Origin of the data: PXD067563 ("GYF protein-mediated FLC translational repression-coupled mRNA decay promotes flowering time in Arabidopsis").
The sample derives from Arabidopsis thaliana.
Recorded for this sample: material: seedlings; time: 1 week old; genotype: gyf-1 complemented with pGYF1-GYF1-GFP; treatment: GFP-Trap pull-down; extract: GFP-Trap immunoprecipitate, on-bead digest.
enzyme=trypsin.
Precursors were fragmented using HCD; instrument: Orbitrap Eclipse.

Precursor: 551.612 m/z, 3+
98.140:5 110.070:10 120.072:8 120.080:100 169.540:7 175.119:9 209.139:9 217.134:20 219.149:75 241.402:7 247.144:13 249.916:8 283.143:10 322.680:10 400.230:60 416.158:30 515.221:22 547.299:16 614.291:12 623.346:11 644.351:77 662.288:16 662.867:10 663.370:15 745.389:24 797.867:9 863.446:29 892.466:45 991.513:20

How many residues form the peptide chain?
Its length is 13 residues.

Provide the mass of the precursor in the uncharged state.
Take the m/z, subtract 1.00728, multiply what remains by 3, and you get 1651.814 Da.

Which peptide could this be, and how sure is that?
FVYDHVFTPFPQR (almost certain)

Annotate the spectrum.
imm H 110.070
imm F 120.080
y1 175.119
a2 219.149
b2 247.144
y5^2 322.680
y3 400.230
YDH internal 416.158
VYDH internal 515.221
y4 547.299
y5 644.351
b5 662.288
y7 892.466

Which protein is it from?
(thale cress) hypothetical protein (AT9943_LOCUS21871, A0A7G2FF88), residues 743 to 755 (shared; other genes: 4).

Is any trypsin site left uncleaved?
The peptide contains none.

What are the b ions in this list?
b2 and b5.

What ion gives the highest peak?
You are looking at imm F at m/z 120.080, which corresponds to the immonium ion of phenylalanine.